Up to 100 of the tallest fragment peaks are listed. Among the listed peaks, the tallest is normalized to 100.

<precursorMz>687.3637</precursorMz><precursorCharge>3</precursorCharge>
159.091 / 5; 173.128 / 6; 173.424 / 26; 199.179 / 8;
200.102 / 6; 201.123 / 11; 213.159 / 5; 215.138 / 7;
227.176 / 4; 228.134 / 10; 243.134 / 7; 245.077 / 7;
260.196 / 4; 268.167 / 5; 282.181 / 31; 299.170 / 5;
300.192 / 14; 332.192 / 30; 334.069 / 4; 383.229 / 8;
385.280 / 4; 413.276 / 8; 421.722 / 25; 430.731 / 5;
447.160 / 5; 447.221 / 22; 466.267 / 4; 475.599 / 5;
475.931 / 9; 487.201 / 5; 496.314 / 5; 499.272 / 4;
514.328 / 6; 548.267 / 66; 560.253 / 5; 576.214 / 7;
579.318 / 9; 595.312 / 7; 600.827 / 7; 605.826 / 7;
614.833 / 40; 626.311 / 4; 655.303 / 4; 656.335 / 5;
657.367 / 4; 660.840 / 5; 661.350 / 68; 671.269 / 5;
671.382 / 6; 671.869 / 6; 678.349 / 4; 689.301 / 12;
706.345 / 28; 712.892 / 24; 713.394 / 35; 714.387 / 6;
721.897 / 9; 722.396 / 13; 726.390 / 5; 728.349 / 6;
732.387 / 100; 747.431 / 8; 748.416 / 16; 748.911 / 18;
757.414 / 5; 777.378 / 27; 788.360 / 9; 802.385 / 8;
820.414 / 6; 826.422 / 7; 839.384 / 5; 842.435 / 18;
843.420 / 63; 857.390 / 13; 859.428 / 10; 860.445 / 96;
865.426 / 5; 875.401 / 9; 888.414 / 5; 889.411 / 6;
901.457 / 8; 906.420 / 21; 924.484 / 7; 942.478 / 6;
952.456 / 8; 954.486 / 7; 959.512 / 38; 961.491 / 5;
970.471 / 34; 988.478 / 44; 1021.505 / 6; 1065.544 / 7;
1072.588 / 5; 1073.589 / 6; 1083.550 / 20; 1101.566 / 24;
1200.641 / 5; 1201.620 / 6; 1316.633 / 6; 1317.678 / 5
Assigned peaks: 332.19 is y(3)+; 447.22 is y(4)+; 548.27 is y(5)+; 661.35 is y(6)+; 732.39 is y(7)+; 860.45 is y(8)+; 430.73 is y(8)++; 959.51 is y(9)+; 1072.59 is y(10)+; 201.12 is b(2)+; 300.19 is b(3)+; 413.28 is b(4)+; 514.33 is b(5)+; 988.48 is b(9)+; 1101.57 is b(10)+; 1200.64 is b(11)+; 842.44 is y(8)-H2O+; 843.42 is y(8)-NH3+; 421.72 is y(8)-H2O++; 942.48 is y(9)-NH3+; 282.18 is b(3)-H2O+; 496.31 is b(5)-H2O+; 970.47 is b(9)-H2O+; 1083.55 is b(10)-H2O+; 173.13 is a(2)+; 385.28 is a(4)+; 200.10 is int. QA; 213.16 is int. VL; 215.14 is int. LT; 228.13 is int. VQ; 243.13 is int. EL; 245.08 is int. ED; 299.17 is int. VQA; 487.20 is int. EDEL; 1073.59 is y(10)+ iso1
Top candidate: ISVLTTEDELVQALTDGQK (confidence 99%)
Modifications: none; Calculated monoisotopic mass: 2059.0685 Da; Error: +0.4 ppm; Matched intensity: 57%; Bond coverage: 12 of 18; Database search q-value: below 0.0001; Protein: Alanine--tRNA ligase (alaS, A0AA41K6W0); Order not shown by the fragments: I1-S2, T6-E9, G17-K19

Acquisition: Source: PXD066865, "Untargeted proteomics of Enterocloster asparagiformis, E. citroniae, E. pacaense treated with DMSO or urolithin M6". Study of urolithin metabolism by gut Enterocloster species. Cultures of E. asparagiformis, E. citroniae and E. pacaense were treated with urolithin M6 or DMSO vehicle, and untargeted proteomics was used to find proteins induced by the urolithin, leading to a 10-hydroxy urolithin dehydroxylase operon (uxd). The sample: material: cell lysate; treatment: vehicle (DMSO); time: 4 h. Protein cleavage by trypsin. MS/MS acquired on Orbitrap Fusion.